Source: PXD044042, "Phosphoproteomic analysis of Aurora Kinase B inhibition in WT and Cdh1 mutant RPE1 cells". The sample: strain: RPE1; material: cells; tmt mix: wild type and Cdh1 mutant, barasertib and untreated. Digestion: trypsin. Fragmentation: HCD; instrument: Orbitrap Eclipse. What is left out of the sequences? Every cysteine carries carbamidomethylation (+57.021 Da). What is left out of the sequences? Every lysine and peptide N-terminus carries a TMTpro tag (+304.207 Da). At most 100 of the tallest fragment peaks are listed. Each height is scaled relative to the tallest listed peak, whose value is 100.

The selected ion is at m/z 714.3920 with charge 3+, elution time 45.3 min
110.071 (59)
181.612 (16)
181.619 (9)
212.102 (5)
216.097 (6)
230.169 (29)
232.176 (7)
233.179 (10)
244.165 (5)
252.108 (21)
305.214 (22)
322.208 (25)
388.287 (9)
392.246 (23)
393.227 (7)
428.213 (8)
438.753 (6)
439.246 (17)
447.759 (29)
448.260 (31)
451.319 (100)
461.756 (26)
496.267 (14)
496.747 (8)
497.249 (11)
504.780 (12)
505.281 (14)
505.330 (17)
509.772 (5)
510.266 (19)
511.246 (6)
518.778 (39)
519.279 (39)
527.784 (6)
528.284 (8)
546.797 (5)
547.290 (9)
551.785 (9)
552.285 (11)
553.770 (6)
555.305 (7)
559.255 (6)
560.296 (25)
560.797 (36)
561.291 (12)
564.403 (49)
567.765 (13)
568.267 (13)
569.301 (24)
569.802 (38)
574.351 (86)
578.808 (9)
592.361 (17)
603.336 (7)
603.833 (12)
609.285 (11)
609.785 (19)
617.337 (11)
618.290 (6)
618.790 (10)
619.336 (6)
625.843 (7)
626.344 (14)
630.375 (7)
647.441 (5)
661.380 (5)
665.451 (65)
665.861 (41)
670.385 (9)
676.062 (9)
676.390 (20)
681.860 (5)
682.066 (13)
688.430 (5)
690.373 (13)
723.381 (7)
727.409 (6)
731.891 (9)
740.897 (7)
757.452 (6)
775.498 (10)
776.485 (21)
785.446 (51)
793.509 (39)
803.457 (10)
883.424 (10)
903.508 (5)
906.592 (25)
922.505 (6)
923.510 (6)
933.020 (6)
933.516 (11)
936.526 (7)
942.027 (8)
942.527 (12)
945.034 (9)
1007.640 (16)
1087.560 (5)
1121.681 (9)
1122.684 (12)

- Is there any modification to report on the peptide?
  Yes, list phosphorylation on S3.

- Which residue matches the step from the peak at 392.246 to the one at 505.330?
  Difference 113.084, in line with leucine or isoleucine (L/I) (residue mass 113.084).

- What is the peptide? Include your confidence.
  SLS(ph)PNHNTLQTLK (99%)

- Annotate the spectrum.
  110.071	Imm-H
212.102	PN internal
216.097	NT internal
252.108	NH internal
305.214	intact tag
392.246	b1
451.319	y1
461.756	b6-H3PO4++
505.330	b2
518.778	b7-H3PO4++
519.279	b7-H3PO4++ M+1
559.255	b7-NH3++
564.403	y2
567.765	b7++
568.267	b7++ M+1
569.301	b8-H3PO4++
574.351	b3-H3PO4
609.285	b8-H2O++
618.290	b8++
618.790	b8++ M+1
625.843	b9-H3PO4++
647.441	y3-H2O
665.451	y3
775.498	y4-H2O
776.485	y4-NH3
785.446	b5-H3PO4
793.509	y4
883.424	b5
906.592	y5
922.505	b6-H3PO4
923.510	b6-H3PO4 M+1
1007.640	y6
1121.681	y7
1122.684	y7 M+1